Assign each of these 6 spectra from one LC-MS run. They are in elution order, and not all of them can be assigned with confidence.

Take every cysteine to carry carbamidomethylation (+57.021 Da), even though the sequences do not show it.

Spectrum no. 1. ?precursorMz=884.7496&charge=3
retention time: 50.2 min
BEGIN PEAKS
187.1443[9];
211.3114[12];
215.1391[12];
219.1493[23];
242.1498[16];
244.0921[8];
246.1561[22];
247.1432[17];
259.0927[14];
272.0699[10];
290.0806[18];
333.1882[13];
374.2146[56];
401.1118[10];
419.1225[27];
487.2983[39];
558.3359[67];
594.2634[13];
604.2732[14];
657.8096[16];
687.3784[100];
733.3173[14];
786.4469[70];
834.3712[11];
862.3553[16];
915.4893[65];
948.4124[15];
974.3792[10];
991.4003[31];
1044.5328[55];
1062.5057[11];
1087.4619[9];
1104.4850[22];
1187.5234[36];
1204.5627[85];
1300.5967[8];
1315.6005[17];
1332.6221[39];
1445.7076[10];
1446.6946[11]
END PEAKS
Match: FVNDQEEELTLQCEEVEAIQAR at M+2
Assignment confidence: very strong
PTMs: only the fixed ones
Annotated peaks:
m/z 687.3784: y6
m/z 1204.5627: y10
m/z 786.4469: y7
m/z 558.3359: y5
m/z 915.4893: y8
m/z 374.2146: y3
m/z 1044.5328: y9
m/z 487.2983: y4
m/z 1332.6221: y11
m/z 1187.5234: b10-H2O
m/z 991.4003: b8
m/z 419.1225: int CEE
m/z 219.1493: a2
m/z 1104.4850: b9
m/z 246.1561: y2
m/z 290.0806: int CE
m/z 1315.6005: y11-NH3
m/z 247.1432: b2
m/z 242.1498: int LQ
m/z 862.3553: b7
m/z 657.8096: y11-H2O++
m/z 259.0927: int EE
m/z 604.2732: b5
m/z 733.3173: b6
m/z 333.1882: a3
m/z 215.1391: int LT
m/z 272.0699: int CE-H2O
m/z 401.1118: int CEE-H2O
m/z 1445.7076: y12
m/z 974.3792: b8-NH3
m/z 187.1443: int LT-CO
m/z 1087.4619: b9-NH3
m/z 244.0921: int DQ
m/z 1300.5967: b11-H2O

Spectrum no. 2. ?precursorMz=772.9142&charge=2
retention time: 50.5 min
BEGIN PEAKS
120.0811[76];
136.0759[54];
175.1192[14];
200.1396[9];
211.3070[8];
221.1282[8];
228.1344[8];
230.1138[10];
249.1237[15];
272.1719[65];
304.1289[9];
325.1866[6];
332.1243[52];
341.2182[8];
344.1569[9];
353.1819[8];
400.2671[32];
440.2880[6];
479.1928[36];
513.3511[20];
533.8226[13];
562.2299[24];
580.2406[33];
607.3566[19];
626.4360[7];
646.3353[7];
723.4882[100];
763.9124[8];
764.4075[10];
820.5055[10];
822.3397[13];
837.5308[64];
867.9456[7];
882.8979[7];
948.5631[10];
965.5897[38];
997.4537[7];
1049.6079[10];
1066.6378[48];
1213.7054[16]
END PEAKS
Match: AN[Ammonia-loss]YFTQNPILKPR
Assignment confidence: moderate
Annotated peaks:
m/z 723.4882: y6
m/z 120.0811: imm F
m/z 272.1719: y2
m/z 837.5308: y7
m/z 136.0759: imm Y
m/z 332.1243: b3
m/z 1066.6378: y9
m/z 965.5897: y8
m/z 479.1928: b4
m/z 580.2406: b5
m/z 400.2671: y3
m/z 562.2299: b5-H2O
m/z 513.3511: y4
m/z 607.3566: y10++
m/z 1213.7054: y10
m/z 249.1237: int FT
m/z 175.1192: y1
m/z 533.8226: y9++
m/z 822.3397: b7
m/z 230.1138: int TQ
m/z 1049.6079: y9-NH3
m/z 820.5055: y7-NH3
m/z 764.4075: precursor-NH3++
m/z 948.5631: y8-NH3
m/z 304.1289: a3
m/z 344.1569: int TQN
m/z 221.1282: int FT-CO
m/z 763.9124: precursor-H2O++
m/z 626.4360: y5
m/z 325.1866: int NPI

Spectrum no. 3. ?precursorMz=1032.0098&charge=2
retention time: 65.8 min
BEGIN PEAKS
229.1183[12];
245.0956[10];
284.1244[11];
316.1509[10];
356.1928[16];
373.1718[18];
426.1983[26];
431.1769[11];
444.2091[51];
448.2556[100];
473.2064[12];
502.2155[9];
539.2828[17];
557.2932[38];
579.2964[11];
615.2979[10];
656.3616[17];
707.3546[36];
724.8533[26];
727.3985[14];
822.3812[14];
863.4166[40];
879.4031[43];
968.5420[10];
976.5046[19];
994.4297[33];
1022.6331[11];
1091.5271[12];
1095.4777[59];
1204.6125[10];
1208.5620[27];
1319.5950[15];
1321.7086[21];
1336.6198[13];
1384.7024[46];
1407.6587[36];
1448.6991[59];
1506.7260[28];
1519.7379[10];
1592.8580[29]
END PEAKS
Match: DLSDLAPM[Oxidation]LDLPNYQWR
Assignment confidence: strong
PTMs: oxidation on M8
Annotated peaks:
m/z 1448.6991: y11
m/z 1384.7024: y11-CH4SO
m/z 863.4166: y6
m/z 724.8533: y11++
m/z 976.5046: y7
m/z 229.1183: b2
m/z 1091.5271: y8
m/z 473.2064: int PM[Oxidation]LD
m/z 431.1769: b4
m/z 1519.7379: y12
m/z 1204.6125: y9
m/z 316.1509: b3
m/z 615.2979: b6

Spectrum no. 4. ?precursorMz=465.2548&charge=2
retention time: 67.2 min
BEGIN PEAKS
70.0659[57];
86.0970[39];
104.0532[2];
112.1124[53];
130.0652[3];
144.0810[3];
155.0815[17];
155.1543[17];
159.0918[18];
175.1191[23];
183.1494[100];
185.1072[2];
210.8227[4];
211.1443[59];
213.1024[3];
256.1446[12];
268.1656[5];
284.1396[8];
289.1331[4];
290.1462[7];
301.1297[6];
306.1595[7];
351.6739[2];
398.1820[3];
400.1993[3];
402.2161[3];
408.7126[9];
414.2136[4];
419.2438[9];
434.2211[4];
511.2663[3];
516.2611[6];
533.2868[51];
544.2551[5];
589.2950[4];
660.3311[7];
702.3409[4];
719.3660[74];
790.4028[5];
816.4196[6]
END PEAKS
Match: [Delta:H(2)C(2)]-IAWNLMR
Assignment confidence: strong
PTMs: an acetaldehyde adduct on the N-terminus
Annotated peaks:
m/z 183.1494: a2
m/z 719.3660: y5
m/z 211.1443: b2
m/z 112.1124: a1
m/z 533.2868: y4
m/z 86.0970: imm L/I
m/z 175.1191: y1
m/z 159.0918: imm W
m/z 419.2438: y3
m/z 306.1595: y2
m/z 301.1297: int WN
m/z 516.2611: y4-NH3
m/z 790.4028: y6
m/z 414.2136: int WNL
m/z 289.1331: y2-NH3
m/z 702.3409: y5-NH3
m/z 511.2663: b4
m/z 402.2161: y3-NH3
m/z 104.0532: imm M
m/z 351.6739: y5-NH3++

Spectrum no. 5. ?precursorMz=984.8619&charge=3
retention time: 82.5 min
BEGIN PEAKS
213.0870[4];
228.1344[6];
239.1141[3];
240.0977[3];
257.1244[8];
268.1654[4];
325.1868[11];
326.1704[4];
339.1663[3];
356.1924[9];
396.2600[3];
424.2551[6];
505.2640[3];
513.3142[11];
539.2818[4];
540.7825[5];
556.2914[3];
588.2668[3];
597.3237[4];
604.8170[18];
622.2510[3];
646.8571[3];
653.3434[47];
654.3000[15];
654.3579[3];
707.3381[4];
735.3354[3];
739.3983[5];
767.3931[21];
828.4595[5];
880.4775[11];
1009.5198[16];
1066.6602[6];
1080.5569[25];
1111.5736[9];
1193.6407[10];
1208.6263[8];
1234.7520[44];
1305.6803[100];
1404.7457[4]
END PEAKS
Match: [Delta:H(2)C(2)]-AGIGVDDILEAIVQQVPPPADTVDQPLR
Assignment confidence: strong
PTMs: an acetaldehyde adduct on the N-terminus
Annotated peaks:
m/z 1305.6803: y12
m/z 653.3434: y12++
m/z 1080.5569: b11
m/z 767.3931: b8
m/z 604.8170: y11++
m/z 1009.5198: b10
m/z 325.1868: b4
m/z 880.4775: b9
m/z 513.3142: y4
m/z 1193.6407: b12
m/z 1111.5736: y10
m/z 356.1924: int VQQ
m/z 1208.6263: y11
m/z 257.1244: int QQ
m/z 228.1344: int VQ
m/z 424.2551: b5
m/z 828.4595: y7
m/z 739.3983: a8
m/z 1404.7457: y13
m/z 268.1654: b3
m/z 539.2818: b6
m/z 556.2914: y10++
m/z 396.2600: a5

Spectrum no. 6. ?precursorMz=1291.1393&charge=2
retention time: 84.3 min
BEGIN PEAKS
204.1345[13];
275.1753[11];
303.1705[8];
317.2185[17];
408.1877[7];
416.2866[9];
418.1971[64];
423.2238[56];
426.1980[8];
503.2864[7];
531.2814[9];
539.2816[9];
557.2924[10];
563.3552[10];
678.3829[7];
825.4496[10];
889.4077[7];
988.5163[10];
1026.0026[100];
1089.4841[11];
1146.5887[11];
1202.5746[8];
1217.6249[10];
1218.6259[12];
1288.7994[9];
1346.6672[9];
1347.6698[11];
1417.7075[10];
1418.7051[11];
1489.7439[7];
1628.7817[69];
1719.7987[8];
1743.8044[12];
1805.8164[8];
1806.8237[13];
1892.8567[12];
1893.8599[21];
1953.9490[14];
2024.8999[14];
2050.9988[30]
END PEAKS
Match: [Delta:H(2)C(2)]-LYDLPPLDPETVIAEYTTYADR
Assignment confidence: weak
Annotated peaks:
m/z 1026.0026: y18++
m/z 1628.7817: y14
m/z 418.1971: b3
m/z 423.2238: int DLPP
m/z 2050.9988: y18
m/z 1953.9490: y17
m/z 1743.8044: y15
m/z 275.1753: a2
m/z 1089.4841: y9
m/z 531.2814: b4
m/z 303.1705: b2
m/z 1202.5746: y10
m/z 889.4077: y7
m/z 503.2864: a4

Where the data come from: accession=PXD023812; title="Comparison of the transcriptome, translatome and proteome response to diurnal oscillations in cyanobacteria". The sample was prepared from Synechocystis sp. PCC 6803 substr. GT-I. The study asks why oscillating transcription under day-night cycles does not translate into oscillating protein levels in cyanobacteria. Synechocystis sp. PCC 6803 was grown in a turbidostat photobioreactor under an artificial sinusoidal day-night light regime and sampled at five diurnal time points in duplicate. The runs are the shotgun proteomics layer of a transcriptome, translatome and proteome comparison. Bead-beating lysis in 8 M urea/TEAB, DTT/CAA reduction-alkylation, Lys-C then trypsin digestion, C18 Sep-Pak cleanup; nanoLC on 50 cm C18 column, 90 min gradient, Q Exactive HF data-dependent Top 8 acquisition. Recorded for this sample: strain: PCC 6803 substrain GT-I; material: cells; medium: BG-11; setting: turbidostat photobioreactor, artificial day-night light regime, 7% CO2. Proteins were proteolysed with trypsin. Peptides were fragmented with HCD and the spectra were recorded on Q Exactive HF.